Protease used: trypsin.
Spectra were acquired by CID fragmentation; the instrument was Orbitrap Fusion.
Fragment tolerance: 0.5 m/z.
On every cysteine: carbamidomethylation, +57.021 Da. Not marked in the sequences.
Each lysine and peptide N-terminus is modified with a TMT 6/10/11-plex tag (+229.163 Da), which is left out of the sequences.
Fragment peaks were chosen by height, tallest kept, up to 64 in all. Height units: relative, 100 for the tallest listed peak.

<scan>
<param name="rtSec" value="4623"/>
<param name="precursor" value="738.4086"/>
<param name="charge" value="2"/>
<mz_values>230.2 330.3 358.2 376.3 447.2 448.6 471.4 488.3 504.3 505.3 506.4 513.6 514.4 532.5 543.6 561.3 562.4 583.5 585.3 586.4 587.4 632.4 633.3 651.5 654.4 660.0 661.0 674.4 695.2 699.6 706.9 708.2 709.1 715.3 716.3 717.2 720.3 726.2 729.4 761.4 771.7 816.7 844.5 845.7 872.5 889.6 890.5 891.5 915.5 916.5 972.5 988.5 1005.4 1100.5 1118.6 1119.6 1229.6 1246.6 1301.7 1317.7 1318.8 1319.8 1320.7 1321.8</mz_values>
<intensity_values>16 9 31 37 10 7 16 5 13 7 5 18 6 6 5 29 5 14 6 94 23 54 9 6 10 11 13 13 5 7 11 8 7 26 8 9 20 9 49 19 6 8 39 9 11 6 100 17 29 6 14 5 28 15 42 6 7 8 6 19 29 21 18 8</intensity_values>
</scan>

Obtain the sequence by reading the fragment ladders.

The neutral mass of the precursor (m/z 738.4086, 2+) is 1474.803 Da.

From a start of water plus a proton (19.018), the y ions read from the C-terminal end:
y1 376.3: +357.3 = K(+229.16)
y2 447.2: +70.9 = A
y3 504.3: +57.1 = G
y4 561.3: +57.0 = G
y5 632.4: +71.1 = A
y6 761.4: +129.0 = E
y7 890.5: +129.1 = E
y8 1005.4: +114.9 = D
y9 1118.6: +113.2 = L/I
MH+ - last y ion: 357.2 = Q with the terminal +229.16

b-ion series, N-terminus onward, starting at 1.007 (a proton):
b1 358.2: +357.2 = Q with the terminal +229.16
b2 471.4: +113.2 = L/I
b3 586.4: +115.0 = D
b4 715.3: +128.9 = E
b5 844.5: +129.2 = E
b6 915.5: +71.0 = A
b7 972.5: +57.0 = G
b? 1100.5: +128.0 = a mass that would fit Q, or A + G
Taking water and the last b ion from MH+ leaves 357.3 = K(+229.16)

Matched peptide: QLDEEAGGAK. Calculated mass: 1474.803 Da. Telling L from I takes more than these masses.

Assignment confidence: 0.99
Ions assigned:
m/z 330.3: a1
m/z 358.2: b1
m/z 376.3: y1
m/z 447.2: y2
m/z 471.4: b2
m/z 504.3: y3
m/z 561.3: y4
m/z 562.4: y4 isotope
m/z 586.4: b3
m/z 587.4: b3 isotope
m/z 632.4: y5
m/z 633.3: y5 isotope
m/z 715.3: b4
m/z 716.3: b4 isotope
m/z 729.4: p-H2O++
m/z 761.4: y6
m/z 844.5: b5
m/z 845.7: b5 isotope
m/z 872.5: y7-H2O
m/z 890.5: y7
m/z 891.5: y7 isotope
m/z 915.5: b6
m/z 916.5: b6 isotope
m/z 972.5: b7
m/z 988.5: y8-NH3
m/z 1005.4: y8
m/z 1100.5: b9
m/z 1118.6: y9
m/z 1119.6: y9 isotope